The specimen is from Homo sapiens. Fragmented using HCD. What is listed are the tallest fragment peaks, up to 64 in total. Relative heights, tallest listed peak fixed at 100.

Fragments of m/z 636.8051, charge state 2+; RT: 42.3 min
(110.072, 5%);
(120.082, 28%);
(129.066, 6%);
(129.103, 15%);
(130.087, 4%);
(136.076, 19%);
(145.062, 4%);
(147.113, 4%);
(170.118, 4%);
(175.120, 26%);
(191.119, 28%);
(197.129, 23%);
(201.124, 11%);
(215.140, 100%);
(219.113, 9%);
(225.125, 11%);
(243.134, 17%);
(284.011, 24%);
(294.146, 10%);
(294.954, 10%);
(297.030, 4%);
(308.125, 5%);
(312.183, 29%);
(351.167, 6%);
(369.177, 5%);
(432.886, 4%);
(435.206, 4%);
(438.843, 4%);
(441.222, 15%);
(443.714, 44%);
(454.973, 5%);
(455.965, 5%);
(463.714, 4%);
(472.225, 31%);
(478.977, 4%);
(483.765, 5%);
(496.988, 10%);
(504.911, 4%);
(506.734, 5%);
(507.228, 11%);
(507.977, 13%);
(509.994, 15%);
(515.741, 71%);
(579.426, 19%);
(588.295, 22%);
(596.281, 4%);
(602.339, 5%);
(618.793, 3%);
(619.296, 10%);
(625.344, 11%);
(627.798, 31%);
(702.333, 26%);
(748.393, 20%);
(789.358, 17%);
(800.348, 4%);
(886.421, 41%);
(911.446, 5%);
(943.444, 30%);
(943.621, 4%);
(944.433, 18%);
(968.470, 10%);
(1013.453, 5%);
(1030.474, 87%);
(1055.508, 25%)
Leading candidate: EISGPSNFEHR
Confidence: 99%
Competing matches: none in contention
Modified residues: none
Elemental formula: C54H81N17O19
Intensity explained: 64%
From protein: Serine/threonine-protein kinase PAK 5 (PAK5, Q9P286)
Protein positions: 10-20
Neutral mass: 1271.596 Da
Residues whose order the peaks leave open: E1-I2
Peak assignments: immonium H at 110.072; immonium F at 120.082; SG internal at 145.062; y1 at 175.120; IS internal at 201.124; a2 at 215.140; b2-H2O at 225.125; b2 at 243.134; y2 at 312.183; b4-H2O at 369.177; y7-NH3++ at 435.206; y3 at 441.222; y7++ at 443.714; y8-NH3++ at 463.714; y8++ at 472.225; y9-H2O++ at 506.734; y9-NH3++ at 507.228; y9++ at 515.741; y4 at 588.295; precursor-H2O++ at 627.798; y5 at 702.333; y6 at 789.358; y7 at 886.421; y8 at 943.444; y9-NH3 at 1013.453; y9 at 1030.474